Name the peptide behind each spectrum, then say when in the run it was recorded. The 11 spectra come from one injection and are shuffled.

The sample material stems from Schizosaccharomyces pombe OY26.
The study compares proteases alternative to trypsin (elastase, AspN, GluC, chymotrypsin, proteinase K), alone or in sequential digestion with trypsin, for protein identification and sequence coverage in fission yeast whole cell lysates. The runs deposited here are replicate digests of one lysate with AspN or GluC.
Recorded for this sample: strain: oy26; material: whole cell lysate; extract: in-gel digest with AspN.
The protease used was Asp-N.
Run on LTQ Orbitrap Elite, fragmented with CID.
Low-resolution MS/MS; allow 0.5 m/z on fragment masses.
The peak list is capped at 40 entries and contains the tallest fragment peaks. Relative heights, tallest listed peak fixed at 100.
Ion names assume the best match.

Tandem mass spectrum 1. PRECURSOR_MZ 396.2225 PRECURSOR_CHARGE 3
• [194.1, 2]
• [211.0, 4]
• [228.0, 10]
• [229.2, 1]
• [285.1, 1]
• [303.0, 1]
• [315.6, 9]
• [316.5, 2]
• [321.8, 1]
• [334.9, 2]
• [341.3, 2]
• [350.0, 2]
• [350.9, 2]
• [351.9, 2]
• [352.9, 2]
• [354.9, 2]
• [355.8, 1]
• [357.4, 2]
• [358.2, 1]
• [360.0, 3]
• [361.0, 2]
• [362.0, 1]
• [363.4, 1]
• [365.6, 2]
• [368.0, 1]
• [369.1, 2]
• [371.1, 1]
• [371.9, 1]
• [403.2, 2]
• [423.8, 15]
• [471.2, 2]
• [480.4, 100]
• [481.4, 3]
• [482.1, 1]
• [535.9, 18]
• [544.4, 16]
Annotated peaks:
  403.2 y4
  315.6 y6^2+
  423.8 y8^2+
  480.4 y9^2+
  544.4 y10^2+
  228.0 b2
  471.2 y9-18^2+
Suggested sequence: VQISEVKGNGR
ID confidence: confident, 99%
Recorded at 38.2 min

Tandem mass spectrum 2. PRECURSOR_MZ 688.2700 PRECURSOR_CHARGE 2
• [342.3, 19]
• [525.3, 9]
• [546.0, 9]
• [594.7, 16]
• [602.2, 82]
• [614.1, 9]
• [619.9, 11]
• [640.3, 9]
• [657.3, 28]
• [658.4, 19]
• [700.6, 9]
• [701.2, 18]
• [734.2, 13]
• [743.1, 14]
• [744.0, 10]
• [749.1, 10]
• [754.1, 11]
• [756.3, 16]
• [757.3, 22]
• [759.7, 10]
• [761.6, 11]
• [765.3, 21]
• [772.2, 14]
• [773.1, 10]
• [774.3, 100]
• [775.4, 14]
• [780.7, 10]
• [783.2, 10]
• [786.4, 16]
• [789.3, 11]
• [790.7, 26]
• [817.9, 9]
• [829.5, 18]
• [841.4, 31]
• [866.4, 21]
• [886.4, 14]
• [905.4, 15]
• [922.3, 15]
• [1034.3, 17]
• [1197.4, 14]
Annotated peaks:
  342.3 y2
  602.2 y4
  701.2 y5
  772.2 y6
  886.4 y7
  774.3 b7
  905.4 b8
  1034.3 b9
  1197.4 b10
  657.3 b6-18
  756.3 b7-18
  757.3 b7-17
  775.4 b7 13C
Suggested sequence: DTC(cam)LNAVMEYC(cam)
ID confidence: confident, 99%
Recorded at 95.3 min

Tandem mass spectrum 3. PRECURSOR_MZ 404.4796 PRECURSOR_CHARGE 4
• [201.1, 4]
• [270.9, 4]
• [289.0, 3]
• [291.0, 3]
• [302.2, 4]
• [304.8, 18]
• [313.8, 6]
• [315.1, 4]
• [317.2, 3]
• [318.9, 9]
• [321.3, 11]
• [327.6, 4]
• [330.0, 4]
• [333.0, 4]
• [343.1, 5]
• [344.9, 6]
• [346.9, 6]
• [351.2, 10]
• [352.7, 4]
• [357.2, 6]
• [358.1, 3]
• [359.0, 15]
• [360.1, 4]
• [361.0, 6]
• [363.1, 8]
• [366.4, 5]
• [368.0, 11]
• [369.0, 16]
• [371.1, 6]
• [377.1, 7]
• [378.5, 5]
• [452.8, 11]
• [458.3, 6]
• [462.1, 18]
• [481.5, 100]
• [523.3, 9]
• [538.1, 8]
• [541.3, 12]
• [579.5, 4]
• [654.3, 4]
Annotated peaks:
  368.0 y6^2+
  452.8 y8^2+
  481.5 y9^2+
  321.3 y9^3+
  357.2 b3
  541.3 b5
  654.3 b6
  523.3 b5-18
Suggested sequence: DKIPSIGLGTWRSGK
ID confidence: confident, 99%
Recorded at 70.5 min

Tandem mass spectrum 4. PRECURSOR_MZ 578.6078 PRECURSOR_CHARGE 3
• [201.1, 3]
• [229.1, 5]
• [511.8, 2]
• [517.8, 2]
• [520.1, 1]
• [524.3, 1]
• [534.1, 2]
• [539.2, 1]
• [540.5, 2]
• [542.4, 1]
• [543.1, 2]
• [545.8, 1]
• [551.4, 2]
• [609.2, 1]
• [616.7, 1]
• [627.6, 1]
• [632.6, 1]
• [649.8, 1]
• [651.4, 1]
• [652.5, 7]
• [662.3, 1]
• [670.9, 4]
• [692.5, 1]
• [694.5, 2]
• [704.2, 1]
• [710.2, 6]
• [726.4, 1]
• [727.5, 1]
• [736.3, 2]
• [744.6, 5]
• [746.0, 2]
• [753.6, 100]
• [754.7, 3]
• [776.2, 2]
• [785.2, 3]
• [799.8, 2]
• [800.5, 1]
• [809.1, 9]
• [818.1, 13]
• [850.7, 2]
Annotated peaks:
  652.5 y12^2+
  710.2 y13^2+
  753.6 y14^2+
  818.1 y15^2+
  229.1 b2
  785.2 b15^2+
  744.6 y14-18^2+
  809.1 y15-18^2+
  201.1 a2
Suggested sequence: VESDSSGIVRHSQGEF
ID confidence: confident, 99%
Recorded at 54.6 min

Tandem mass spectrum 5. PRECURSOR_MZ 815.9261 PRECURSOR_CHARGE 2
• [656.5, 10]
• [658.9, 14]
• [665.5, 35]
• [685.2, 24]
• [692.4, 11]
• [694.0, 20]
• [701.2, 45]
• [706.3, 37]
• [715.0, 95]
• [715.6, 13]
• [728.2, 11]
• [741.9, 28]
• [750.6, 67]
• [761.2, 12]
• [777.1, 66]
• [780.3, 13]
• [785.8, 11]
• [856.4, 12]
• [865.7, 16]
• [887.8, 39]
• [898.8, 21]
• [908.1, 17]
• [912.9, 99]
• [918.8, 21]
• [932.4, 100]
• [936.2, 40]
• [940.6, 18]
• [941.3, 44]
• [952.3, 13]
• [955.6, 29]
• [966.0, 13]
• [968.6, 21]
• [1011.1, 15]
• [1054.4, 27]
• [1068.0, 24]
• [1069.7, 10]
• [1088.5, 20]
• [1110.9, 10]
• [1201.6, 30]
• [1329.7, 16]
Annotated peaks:
  656.5 y6
  898.8 y8
  1088.5 b10
  1201.6 b11
  1329.7 b12
  665.5 b12^2+
  715.0 b13^2+
  750.6 b14^2+
Suggested sequence: DMLNGSDNKIIQVAL
ID confidence: confident, 99%
Recorded at 102.2 min

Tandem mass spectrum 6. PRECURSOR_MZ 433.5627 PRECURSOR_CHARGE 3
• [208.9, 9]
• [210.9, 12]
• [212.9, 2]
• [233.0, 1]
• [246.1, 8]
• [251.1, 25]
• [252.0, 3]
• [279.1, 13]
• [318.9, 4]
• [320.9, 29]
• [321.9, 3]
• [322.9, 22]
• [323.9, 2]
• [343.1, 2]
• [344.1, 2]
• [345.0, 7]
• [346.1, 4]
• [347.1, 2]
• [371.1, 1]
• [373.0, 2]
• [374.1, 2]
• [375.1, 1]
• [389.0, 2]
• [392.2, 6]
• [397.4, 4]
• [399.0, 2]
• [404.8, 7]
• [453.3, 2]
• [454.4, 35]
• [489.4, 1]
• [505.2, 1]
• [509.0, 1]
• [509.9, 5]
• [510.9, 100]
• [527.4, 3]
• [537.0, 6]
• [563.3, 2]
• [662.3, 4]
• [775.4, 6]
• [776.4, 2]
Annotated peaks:
  246.1 y2
  404.8 y7^2+
  454.4 y8^2+
  510.9 y9^2+
  279.1 b2
  392.2 b3
  527.4 b9^2+
  251.1 a2
Suggested sequence: DYIVFRGSDVK
ID confidence: confident, 99%
Recorded at 66.5 min

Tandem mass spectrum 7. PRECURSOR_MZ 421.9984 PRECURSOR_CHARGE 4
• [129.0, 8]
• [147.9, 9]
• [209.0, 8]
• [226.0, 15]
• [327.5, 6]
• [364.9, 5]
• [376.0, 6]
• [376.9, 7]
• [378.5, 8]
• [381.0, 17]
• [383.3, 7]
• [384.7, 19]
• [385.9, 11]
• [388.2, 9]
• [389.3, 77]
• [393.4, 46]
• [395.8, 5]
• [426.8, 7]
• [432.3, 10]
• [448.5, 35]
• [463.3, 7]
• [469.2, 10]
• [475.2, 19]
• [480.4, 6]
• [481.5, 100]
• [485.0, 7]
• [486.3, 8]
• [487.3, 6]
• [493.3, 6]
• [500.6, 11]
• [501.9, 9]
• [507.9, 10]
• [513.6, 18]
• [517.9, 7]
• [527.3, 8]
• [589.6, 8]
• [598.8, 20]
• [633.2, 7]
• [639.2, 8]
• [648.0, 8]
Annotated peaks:
  147.9 y1
  633.2 y6
  501.9 y9^2+
  448.5 y12^3+
  481.5 y13^3+
  527.3 b5
  598.8 b11^2+
  513.6 b14^3+
  226.0 b2-18
Suggested sequence: DKVALRQLKGSNKVE
ID confidence: confident, 99%
Recorded at 40.2 min

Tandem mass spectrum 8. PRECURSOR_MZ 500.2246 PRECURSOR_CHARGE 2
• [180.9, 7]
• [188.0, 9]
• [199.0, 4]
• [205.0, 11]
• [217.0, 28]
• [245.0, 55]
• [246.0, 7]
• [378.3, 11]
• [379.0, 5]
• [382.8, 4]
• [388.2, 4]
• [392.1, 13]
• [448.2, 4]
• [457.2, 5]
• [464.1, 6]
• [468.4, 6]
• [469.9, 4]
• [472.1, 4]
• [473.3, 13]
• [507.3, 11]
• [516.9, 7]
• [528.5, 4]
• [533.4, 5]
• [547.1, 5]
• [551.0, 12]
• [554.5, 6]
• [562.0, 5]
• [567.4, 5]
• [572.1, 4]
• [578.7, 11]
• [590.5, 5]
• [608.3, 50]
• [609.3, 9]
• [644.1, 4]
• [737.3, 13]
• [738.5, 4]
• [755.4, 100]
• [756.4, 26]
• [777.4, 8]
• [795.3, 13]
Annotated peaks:
  205.0 y1
  379.0 y3
  507.3 y4
  608.3 y5
  755.4 y6
  378.3 y6^2+
  245.0 b2
  392.1 b3
  795.3 b7
  737.3 y6-18
  777.4 b7-18
  217.0 a2
  609.3 y5 13C
  756.4 y6 13C
Suggested sequence: DEFTKSSW
ID confidence: confident, 99%
Recorded at 66.7 min

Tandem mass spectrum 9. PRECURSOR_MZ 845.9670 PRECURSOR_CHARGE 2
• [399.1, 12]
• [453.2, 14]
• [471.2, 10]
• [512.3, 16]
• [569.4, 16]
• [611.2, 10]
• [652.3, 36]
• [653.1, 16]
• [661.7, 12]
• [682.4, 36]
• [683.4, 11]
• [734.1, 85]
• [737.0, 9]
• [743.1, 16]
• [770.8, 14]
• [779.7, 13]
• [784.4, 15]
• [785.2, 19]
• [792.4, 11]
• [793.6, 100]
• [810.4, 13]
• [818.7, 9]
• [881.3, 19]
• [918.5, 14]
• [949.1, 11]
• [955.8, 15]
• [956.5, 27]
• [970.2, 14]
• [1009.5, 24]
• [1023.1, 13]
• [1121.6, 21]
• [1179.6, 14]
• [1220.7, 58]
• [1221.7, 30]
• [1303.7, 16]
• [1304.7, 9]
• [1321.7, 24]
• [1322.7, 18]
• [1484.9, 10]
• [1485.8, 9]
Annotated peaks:
  471.2 y4
  784.4 y7
  881.3 y8
  1009.5 y9
  1179.6 y11
  399.1 b4
  512.3 b5
  569.4 b6
  682.4 b7
  810.4 b8
  1121.6 b11
  1220.7 b12
  1321.7 b13
  1484.9 b14
  743.1 b14^2+
  793.6 b15^2+
  453.2 y4-18
  792.4 b8-18
  1303.7 b13-18
  734.1 b14-18^2+
  652.3 y6-17 or b13-18^2+
  683.4 b7 13C
  1221.7 b12 13C
  1322.7 b13 13C
  1485.8 b14 13C
Suggested sequence: DVALLGIKPDVVTYTS
ID confidence: confident, 99%
Recorded at 104.0 min

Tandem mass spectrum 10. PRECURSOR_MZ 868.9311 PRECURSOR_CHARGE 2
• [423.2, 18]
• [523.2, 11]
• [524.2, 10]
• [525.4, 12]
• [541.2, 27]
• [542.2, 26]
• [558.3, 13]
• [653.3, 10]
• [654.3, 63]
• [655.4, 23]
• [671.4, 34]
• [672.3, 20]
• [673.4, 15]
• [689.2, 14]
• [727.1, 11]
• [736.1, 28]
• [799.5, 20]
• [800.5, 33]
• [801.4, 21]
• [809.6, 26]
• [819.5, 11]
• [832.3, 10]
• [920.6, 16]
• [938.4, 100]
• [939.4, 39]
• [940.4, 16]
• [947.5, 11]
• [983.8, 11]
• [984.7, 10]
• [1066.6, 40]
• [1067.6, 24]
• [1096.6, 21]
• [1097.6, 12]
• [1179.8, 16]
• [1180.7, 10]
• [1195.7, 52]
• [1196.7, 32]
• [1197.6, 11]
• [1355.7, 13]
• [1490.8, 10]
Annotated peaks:
  542.2 y4
  938.4 y8
  1066.6 y9
  558.3 b6
  671.4 b7
  799.5 b8
  1096.6 b11
  1195.7 b12
  1355.7 b13
  736.1 b14^2+
  809.6 b15^2+
  1490.8 y14-17
  541.2 b6-17
  653.3 b7-18
  654.3 b7-17 or y12^2+
  939.4 y8 13C
  1067.6 y9 13C
  1097.6 b11 13C
  1196.7 b12 13C
Suggested sequence: DNLSGALKPSLVC(cam)DFT
ID confidence: confident, 99%
Recorded at 100.2 min

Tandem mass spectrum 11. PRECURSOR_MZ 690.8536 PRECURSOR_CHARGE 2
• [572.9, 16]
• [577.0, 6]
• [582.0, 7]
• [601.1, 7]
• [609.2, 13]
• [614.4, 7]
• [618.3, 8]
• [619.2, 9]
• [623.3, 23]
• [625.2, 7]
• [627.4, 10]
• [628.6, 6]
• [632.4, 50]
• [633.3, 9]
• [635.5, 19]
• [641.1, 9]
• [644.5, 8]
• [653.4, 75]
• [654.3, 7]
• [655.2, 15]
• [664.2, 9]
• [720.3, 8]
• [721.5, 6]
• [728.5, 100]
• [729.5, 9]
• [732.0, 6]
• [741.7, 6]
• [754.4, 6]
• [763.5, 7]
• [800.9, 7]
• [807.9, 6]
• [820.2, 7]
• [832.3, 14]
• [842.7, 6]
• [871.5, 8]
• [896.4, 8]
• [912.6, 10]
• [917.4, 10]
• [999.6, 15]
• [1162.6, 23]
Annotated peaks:
  653.4 y6
  754.4 y7
  577.0 y10^2+
  627.4 b5
  728.5 b6
  912.6 b8
  999.6 b9
  1162.6 b10
  632.4 b11^2+
  654.3 y6 13C
  729.5 b6 13C
Suggested sequence: DLERLTPSSYTV
ID confidence: confident, 99%
Recorded at 83.3 min